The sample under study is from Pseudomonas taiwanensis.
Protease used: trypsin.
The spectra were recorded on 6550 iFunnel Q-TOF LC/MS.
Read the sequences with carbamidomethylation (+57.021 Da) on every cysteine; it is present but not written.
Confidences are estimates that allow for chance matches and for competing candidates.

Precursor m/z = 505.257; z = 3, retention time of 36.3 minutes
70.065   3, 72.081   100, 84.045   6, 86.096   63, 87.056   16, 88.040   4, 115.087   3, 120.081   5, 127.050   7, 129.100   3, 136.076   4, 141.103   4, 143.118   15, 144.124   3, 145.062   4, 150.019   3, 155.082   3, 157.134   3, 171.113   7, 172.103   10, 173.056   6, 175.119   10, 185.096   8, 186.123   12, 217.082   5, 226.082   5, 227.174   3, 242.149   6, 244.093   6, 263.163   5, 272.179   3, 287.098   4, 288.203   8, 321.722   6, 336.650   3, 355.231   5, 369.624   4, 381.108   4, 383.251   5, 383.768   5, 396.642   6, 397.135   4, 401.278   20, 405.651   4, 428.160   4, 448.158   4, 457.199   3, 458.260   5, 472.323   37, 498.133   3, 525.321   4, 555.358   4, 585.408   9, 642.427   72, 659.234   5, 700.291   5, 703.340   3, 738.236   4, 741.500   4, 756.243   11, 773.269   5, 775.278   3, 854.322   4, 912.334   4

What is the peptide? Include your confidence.
GDNEDQNVGIALLR
Match probability: 0.99
Close rivals: none found

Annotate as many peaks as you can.
72.081 immonium V
84.045 immonium E-H2O
86.096 immonium L/I
87.056 immonium N
88.040 immonium D
143.118 internal GI-CO
145.062 a(2)
171.113 internal GI
173.056 b(2)
175.119 y(1)
226.082 internal NE-H2O
227.174 internal LL
242.149 internal GIA
244.093 internal NE
287.098 b(3)
288.203 y(2)
321.722 y(6) 2+
355.231 internal GIAL
472.323 y(4)
585.408 y(5)
642.427 y(6)
659.234 b(6)
741.500 y(7)
756.243 b(7)-NH3
773.269 b(7)
854.322 b(8)-H2O
912.334 b(9)-NH3

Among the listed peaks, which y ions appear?
y1, y2, y4, y5, y6 and y7.

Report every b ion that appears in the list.
b2, b3, b6 and b7.

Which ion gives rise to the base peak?
Assignment for m/z 72.081: immonium V, i.e. the immonium ion of valine.

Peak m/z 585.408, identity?
Ion y(5) is the peak at m/z 585.408: the last 5 residues (IALLR), charge 1+.